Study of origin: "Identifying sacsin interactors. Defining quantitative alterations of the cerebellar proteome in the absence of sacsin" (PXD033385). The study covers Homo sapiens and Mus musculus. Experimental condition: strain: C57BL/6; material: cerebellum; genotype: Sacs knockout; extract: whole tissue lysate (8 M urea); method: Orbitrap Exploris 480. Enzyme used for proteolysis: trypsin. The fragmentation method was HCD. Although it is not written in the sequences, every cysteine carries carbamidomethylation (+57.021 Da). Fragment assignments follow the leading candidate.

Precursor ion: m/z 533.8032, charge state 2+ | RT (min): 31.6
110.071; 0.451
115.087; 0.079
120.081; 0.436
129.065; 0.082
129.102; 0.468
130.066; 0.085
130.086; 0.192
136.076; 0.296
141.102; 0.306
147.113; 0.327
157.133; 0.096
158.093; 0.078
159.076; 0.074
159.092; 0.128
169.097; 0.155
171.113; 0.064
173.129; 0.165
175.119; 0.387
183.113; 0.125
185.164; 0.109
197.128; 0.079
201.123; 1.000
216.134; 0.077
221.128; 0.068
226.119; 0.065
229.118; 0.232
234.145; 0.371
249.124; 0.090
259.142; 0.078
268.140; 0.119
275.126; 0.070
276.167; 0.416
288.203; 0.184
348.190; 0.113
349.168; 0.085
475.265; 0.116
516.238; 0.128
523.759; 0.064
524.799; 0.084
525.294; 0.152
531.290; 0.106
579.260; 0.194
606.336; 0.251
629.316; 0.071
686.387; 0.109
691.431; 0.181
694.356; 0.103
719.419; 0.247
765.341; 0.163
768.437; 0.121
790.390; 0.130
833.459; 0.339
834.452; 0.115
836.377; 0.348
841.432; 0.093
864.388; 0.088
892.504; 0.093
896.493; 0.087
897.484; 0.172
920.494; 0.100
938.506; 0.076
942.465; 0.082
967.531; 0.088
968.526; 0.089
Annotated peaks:
- 147.113: y1
- 234.145: y2
- 348.190: y3
- 686.387: y6
- 268.140: b2
- 606.336: b5
- 719.419: b6
- 833.459: b7
- 920.494: b8
- 129.102: y1-H2O
- 130.086: y1-NH3
- 216.134: y2-H2O
- 892.504: a8
- 524.799: precursor-H2O²⁺
- 525.294: precursor-NH3²⁺
Best candidate: (pyro)-QRLPQLNSK
ID confidence: very high
PTMs: cyclisation to pyroglutamate on the N-terminus; Elemental formula: C46H79N15O14; Monoisotopic mass: 1065.5931 Da; Explained intensity: 27%; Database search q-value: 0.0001; Measured neutral mass: 1065.592 Da; Residues whose order the peaks leave open: Q1-R2, P4-Q5